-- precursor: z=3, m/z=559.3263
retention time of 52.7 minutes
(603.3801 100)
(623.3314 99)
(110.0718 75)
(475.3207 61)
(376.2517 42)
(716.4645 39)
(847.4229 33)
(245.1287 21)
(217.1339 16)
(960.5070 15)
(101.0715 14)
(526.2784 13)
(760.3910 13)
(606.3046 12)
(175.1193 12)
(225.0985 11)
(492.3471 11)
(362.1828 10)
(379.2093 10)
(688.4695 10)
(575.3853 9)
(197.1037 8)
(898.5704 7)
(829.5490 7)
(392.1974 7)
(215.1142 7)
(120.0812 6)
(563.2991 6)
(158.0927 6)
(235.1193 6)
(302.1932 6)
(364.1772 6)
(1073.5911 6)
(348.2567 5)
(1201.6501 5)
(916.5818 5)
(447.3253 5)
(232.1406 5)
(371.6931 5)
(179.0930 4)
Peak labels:
  175.1193 y1
  232.1406 y2
  379.2093 y3
  526.2784 y4
  623.3314 y5
  760.3910 y6
  847.4229 y7
  960.5070 y8
  1073.5911 y9
  1201.6501 y10
  376.2517 b1
  475.3207 b2
  603.3801 b3
  716.4645 b4
  829.5490 b5
  916.5818 b6
  158.0927 y1-NH3
  215.1142 y2-NH3
  362.1828 y3-NH3
  606.3046 y5-NH3
  898.5704 b6-H2O
  348.2567 a1
  447.3253 a2
  575.3853 a3
  688.4695 a4
  197.1037 int SH-CO
  217.1339 int PF-CO
  225.0985 int SH
  235.1193 int HP
  245.1287 int PF
  392.1974 int PFF
  101.0715 Q immonium
  110.0718 H immonium
  120.0812 F immonium
Possible sequences:
  [TMTpro]-AVQIISHPFFGR (99%)
Modified residues: a TMTpro tag on the N-terminus | Chemical formula: C73[13C]7H123N19[15N]2O18 | Explained intensity: 95% | Cleavages seen: 11 of 11 | Source protein: ER degradation-enhancing alpha-mannosidase-like protein 3 (Edem3, Q2HXL6) | Protein positions: 650-661 | Organism: Mus musculus | Observed mass: 1674.957 Da | Residues the ladder does not order: none

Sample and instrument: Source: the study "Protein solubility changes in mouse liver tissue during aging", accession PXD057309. Sample species: Mus musculus. Conditions of this sample: run type: fraction series; material: liver; fraction: 15. Protein digestion was performed with trypsin. Fragment spectra were generated by HCD and measured on Orbitrap Exploris 480.